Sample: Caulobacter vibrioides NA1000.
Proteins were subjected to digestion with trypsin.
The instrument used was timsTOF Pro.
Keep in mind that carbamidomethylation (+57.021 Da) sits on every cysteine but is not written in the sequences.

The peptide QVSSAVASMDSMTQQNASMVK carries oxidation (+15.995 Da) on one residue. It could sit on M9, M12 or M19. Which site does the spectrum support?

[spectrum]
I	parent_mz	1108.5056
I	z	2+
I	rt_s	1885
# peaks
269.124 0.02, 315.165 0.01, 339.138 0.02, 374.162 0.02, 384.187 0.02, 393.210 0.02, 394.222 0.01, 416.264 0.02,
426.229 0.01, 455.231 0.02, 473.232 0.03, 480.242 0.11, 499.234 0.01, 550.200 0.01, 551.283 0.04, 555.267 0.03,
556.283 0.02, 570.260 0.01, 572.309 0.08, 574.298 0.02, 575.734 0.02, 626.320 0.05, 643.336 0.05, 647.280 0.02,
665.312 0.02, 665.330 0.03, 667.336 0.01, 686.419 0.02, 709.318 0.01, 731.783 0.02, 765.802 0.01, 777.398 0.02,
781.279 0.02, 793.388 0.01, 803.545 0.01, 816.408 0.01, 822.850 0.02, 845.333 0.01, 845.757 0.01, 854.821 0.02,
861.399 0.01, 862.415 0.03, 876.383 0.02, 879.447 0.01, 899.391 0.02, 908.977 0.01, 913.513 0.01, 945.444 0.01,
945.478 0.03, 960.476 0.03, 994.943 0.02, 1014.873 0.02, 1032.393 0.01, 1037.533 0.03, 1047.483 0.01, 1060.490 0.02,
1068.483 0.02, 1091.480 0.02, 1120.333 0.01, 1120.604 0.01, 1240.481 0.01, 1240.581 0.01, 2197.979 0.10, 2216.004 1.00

It sits on M19: QVSSAVASMDSMTQQNASM[Oxidation]VK. y4 at 480.242, y5 at 551.283 and y6 at 665.330 will fit M19 but will not fit M12. On the basis of y4 at 480.242, y5 at 551.283 and y6 at 665.330, the site that fits is M19, not M9.

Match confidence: 0.99
Ions assigned: 393.210 y3 +M[Oxidation]VK; 480.242 y4 +S; 551.283 y5 +A; 665.330 y6 +N; 793.388 y7 +Q; 1240.581 y11; 822.850 y15²⁺; 994.943 y19²⁺; 315.165 b3 +QVS; 473.232 b5 +SA; 572.309 b6 +V; 643.336 b7 +A; 861.399 b9 +SM; 899.391 y17-NH3²⁺; 384.187 b4-H2O; 455.231 b5-H2O; 555.267 b6-NH3; 626.320 b7-NH3